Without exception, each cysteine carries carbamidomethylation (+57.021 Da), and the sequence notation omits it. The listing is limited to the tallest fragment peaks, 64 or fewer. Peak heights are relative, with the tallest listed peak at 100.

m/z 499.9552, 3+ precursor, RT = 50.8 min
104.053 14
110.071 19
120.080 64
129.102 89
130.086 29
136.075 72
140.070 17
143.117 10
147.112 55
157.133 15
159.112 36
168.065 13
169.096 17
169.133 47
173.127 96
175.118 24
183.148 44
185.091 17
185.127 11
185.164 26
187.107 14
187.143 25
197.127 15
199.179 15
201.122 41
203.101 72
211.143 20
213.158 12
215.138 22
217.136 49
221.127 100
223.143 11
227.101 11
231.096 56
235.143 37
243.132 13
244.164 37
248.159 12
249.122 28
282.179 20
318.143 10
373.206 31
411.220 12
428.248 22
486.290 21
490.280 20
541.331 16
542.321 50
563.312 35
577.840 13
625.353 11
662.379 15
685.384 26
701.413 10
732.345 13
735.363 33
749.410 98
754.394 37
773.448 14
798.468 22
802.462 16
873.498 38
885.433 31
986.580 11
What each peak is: 129.102 -> y(1)-H2O, 130.086 -> y(1)-NH3, 147.112 -> y(1), 187.107 -> y(3)++, 203.101 -> a(2), 231.096 -> b(2), 282.179 -> internal IAP, 373.206 -> y(3), 411.220 -> internal EIAP, 428.248 -> y(8)-H2O++, 486.290 -> y(4), 542.321 -> y(10)++, 577.840 -> y(11)++, 625.353 -> b(6), 701.413 -> y(6), 802.462 -> y(7), 873.498 -> y(8), 986.580 -> y(9)
Top hit: TEIAPIATSKLPEK
Posterior probability: 0.99
PTMs: none
Formula: C67H116N16O22
Monoisotopic mass: 1496.8450 Da
Matched intensity: 30%
Bond coverage: 10 of 13
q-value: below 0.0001
Species: Sparus aurata

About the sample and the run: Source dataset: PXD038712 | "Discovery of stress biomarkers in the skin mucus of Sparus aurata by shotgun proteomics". Species of origin: Sparus aurata. The enzyme used for digestion was trypsin. Instrument for these spectra: Q Exactive.